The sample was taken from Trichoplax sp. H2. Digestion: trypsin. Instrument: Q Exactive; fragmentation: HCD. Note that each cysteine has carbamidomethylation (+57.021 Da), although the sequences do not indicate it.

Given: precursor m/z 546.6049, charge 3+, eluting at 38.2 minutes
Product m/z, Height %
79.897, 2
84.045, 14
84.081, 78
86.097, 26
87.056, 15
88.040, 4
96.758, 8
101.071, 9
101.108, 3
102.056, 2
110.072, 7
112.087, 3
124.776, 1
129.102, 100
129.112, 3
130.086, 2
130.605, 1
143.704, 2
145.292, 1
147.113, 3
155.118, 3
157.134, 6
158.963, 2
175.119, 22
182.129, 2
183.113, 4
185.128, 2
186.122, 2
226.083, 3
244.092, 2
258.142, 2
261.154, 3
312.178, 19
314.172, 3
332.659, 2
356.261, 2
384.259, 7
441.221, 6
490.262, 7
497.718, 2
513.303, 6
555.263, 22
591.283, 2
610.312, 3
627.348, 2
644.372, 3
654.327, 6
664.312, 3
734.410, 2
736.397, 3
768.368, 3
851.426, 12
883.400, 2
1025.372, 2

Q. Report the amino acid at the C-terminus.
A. The residue is arginine (R).

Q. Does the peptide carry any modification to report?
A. No, nothing to report.

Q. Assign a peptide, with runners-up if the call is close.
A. KAALENQDNVNEHR
Match probability: 99%

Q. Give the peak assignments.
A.
m/z 84.045: E-H2O immonium
m/z 84.081: K-NH3 immonium
m/z 86.097: L/I immonium
m/z 87.056: N immonium
m/z 88.040: D immonium
m/z 101.071: Q immonium
m/z 101.108: a1
m/z 102.056: E immonium
m/z 110.072: H immonium
m/z 112.087: R-NH3 immonium
m/z 129.112: R immonium
m/z 175.119: y1
m/z 182.129: b2-H2O
m/z 183.113: b2-NH3
m/z 312.178: y2
m/z 314.172: b6++
m/z 384.259: b4
m/z 441.221: y3
m/z 497.718: y8-NH3++
m/z 513.303: b5
m/z 555.263: y4
m/z 610.312: b6-NH3
m/z 627.348: b6
m/z 654.327: y5
m/z 768.368: y6
m/z 883.400: y7

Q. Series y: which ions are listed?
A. y1, y2, y3, y4, y5, y6 and y7.

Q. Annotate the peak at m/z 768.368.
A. m/z 768.368 is identified as y6, representing the last 6 residues (NVNEHR), charge 1+.

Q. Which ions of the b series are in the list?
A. b4, b5 and b6.